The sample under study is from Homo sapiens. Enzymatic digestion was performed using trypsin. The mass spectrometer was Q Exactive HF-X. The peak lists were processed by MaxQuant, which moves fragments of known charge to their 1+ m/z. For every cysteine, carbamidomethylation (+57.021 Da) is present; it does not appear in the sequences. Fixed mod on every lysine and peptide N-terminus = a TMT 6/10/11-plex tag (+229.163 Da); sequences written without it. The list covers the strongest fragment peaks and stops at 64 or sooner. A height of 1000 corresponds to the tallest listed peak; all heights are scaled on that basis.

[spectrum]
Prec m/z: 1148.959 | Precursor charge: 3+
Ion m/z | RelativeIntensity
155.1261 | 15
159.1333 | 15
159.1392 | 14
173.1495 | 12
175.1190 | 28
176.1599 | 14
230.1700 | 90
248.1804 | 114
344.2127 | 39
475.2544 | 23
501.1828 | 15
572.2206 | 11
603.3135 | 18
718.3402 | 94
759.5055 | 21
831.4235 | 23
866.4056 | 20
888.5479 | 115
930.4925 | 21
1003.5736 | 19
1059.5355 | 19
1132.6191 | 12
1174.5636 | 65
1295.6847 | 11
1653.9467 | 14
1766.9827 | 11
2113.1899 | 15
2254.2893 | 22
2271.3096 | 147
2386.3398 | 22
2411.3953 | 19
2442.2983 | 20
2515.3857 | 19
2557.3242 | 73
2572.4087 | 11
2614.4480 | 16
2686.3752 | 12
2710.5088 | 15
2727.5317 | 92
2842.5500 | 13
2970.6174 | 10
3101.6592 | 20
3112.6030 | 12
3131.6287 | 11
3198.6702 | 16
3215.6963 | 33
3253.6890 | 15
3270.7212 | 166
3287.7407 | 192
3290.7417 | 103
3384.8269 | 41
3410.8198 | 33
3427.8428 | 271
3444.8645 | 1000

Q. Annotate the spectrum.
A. y1 at 175.1190 | whole tag at 230.1700 | b1 at 344.2127 | b2 at 475.2544 | b3 at 603.3135 | b4 at 718.3402 | y4 at 759.5055 | b5 at 831.4235 | y5 at 888.5479 | b6 at 930.4925 | y6 at 1003.5736 | b7 at 1059.5355 | y7 at 1132.6191 | b8 at 1174.5636 | y8 at 1295.6847 | y10 at 1766.9827 | y12-NH3 at 2254.2893 | y12 at 2271.3096 | y13 at 2386.3398 | b14 at 2442.2983 | y14 at 2515.3857 | b15 at 2557.3242 | y15 at 2614.4480 | b16 at 2686.3752 | y16-NH3 at 2710.5088 | y16 at 2727.5317 | y17 at 2842.5500 | y18 at 2970.6174 | y19 at 3101.6592 | precursor at 3444.8645

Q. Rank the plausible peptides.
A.
#1 NMQDLVEDFKNKYEDEINKR	99%

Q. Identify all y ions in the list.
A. y1, y4, y5, y6, y7, y8, y10, y12, y13, y14, y15, y16, y17, y18 and y19.